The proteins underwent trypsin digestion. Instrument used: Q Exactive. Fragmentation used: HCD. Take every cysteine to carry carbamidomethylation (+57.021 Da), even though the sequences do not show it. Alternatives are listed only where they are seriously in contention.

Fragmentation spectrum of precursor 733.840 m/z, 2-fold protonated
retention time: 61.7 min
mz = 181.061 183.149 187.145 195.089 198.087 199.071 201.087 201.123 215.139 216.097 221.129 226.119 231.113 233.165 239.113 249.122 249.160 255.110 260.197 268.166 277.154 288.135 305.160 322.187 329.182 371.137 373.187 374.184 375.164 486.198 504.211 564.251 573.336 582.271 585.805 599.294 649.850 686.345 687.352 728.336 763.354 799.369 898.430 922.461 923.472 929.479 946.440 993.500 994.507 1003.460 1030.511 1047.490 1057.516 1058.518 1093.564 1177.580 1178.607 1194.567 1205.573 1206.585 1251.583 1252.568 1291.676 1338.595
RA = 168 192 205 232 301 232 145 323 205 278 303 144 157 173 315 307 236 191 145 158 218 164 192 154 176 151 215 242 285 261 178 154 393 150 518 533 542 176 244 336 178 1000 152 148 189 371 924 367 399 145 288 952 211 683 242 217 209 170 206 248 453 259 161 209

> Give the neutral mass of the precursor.
It is 1465.665 Da, since (m/z − 1.00728) × 2 gives that value.

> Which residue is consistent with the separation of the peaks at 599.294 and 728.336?
The observed gap, 129.042, agrees with the residue mass of glutamate (E), 129.043.

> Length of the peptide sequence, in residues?
Residue count: 12.

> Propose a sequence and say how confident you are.
QSGFTFAENYFR [near certain, 99%]

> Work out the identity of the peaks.
198.09 → b(2)-H2O
199.07 → b(2)-NH3
216.10 → b(2)
255.11 → b(3)-H2O
305.16 → y(2)-NH3
322.19 → y(2)
504.21 → b(5)-NH3
582.27 → y(4)-NH3
599.29 → y(4)
728.34 → y(5)
799.37 → y(6)
946.44 → y(7)
1047.49 → y(8)
1194.57 → y(9)
1251.58 → y(10)
1338.60 → y(11)

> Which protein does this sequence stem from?
Uncharacterized protein (LMXM_01_0540, E9AJE1), residues 114 to 125.

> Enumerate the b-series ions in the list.
b2.